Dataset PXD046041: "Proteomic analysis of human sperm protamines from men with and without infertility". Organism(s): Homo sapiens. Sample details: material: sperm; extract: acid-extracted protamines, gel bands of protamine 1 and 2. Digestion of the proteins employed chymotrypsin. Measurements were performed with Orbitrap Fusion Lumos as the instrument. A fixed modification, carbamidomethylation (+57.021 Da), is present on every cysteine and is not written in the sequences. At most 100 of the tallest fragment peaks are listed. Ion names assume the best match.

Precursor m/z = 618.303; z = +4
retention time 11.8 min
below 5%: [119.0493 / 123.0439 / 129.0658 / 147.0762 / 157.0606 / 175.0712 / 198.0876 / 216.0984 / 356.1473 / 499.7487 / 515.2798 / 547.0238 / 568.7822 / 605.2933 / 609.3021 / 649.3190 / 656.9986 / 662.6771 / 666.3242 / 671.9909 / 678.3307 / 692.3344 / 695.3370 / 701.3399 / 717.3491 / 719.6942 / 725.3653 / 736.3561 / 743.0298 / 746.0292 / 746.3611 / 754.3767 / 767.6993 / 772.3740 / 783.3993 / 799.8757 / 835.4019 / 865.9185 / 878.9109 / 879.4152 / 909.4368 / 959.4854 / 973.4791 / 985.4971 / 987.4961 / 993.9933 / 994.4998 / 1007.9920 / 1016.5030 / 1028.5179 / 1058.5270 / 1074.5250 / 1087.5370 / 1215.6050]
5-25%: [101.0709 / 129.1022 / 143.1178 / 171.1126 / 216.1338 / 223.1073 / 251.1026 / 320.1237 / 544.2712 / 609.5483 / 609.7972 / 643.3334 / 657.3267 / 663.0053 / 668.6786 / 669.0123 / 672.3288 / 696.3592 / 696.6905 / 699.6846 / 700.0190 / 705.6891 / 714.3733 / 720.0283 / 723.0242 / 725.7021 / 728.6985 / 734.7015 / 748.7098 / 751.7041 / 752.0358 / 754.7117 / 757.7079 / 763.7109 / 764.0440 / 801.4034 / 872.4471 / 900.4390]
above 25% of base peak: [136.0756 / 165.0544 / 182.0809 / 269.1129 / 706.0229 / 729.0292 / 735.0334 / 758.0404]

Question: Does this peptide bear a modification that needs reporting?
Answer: No reportable modification.

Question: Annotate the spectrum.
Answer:
101.0709  Q immonium
136.0756  Y immonium
143.1178  a2
171.1126  b2
182.0809  y1
198.0876  int(ASG-18)
216.0984  int(ASG)
251.1026  y2-18
269.1129  y2
356.1473  y3
499.7487  b11-18^2
515.2798  b5
544.2712  b12^2
643.3334  b6
663.0053  b21^3
692.3344  y13^2
696.3592  b7-18
705.6891  b22^3
706.0229  b22^3 M+1
714.3733  b7
734.7015  b23^3
735.0334  b23^3 M+1
763.7109  b24^3
764.0440  b24^3 M+1
783.3993  b8-18
799.8757  y16^2
801.4034  b8
835.4019  y17^2
872.4471  b9
878.9109  y18^2
879.4152  y18^2 M+1
959.4854  b10
985.4971  b21-17^2
993.9933  b21^2
994.4998  b21^2 M+1
1016.5030  b11
1087.5370  b12
1215.6050  b13

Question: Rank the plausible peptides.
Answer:
1) GLSKEQASASGAQKGRTQGGSQSSY [0.99]

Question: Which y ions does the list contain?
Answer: y1, y2, y3, y13, y16, y17 and y18.

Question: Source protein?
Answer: Semenogelin-2 (SEMG2, Q02383), residues 170 to 194.

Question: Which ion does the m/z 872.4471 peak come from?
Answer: Ion b9 is the peak at m/z 872.4471: the first 9 residues (GLSKEQASA), charge 1+.

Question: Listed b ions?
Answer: b2, b5, b6, b7, b8, b9, b10, b11, b12, b13, b21, b22, b23 and b24.